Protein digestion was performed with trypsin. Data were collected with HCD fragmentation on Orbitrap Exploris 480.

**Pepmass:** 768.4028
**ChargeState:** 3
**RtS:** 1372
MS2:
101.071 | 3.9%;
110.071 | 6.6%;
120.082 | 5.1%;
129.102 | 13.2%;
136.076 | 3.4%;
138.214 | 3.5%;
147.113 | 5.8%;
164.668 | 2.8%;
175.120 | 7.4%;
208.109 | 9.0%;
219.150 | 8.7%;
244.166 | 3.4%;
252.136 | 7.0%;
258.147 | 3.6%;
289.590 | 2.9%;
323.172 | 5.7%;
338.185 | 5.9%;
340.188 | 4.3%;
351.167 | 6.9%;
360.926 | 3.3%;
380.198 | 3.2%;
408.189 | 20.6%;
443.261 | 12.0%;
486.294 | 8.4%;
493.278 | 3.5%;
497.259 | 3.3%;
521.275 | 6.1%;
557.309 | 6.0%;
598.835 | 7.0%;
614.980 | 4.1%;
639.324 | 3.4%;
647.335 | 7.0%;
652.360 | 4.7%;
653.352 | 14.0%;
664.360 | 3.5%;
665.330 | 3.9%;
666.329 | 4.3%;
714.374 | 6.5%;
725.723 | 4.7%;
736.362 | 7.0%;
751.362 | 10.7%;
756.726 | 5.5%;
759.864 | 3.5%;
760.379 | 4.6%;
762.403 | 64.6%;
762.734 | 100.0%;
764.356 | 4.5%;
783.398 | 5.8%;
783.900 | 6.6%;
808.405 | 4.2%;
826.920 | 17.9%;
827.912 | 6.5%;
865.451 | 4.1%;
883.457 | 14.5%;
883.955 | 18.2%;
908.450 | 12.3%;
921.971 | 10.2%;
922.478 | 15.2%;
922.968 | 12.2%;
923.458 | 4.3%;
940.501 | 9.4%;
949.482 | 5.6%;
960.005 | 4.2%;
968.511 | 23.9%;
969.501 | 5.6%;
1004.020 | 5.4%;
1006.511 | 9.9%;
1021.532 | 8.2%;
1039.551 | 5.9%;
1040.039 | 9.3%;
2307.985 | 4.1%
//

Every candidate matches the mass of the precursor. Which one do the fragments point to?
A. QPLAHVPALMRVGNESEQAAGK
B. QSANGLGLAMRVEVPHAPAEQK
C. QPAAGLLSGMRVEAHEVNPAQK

It is C, QPAAGLLSGMRVEAHEVNPAQK.

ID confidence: 0.99
Fragment assignments:
- a1, 101.071
- imm H, 110.071
- y1-H2O, 129.102
- y1, 147.113
- b2-H2O, 208.109
- y2-NH3, 258.147
- b4-NH3, 351.167
- b5-NH3, 408.189
- y4, 443.261
- y9^2, 497.259
- b6-NH3, 521.275
- y5, 557.309
- b13-NH3^2, 647.335
- y21^3, 725.723
- prec-H2O^3, 762.403
- prec-NH3^3, 762.734
- y14^2, 783.398
- y14^2+i, 783.900
- y15^2, 826.920
- b17-NH3^2, 865.451
- y16^2, 883.457
- y16^2+i, 883.955
- b18-H2O^2, 921.971
- y8, 922.478
- y18-NH3^2, 960.005
- y18^2, 968.511
- y19^2, 1004.020
- b20-NH3^2, 1006.511
- y20^2, 1039.551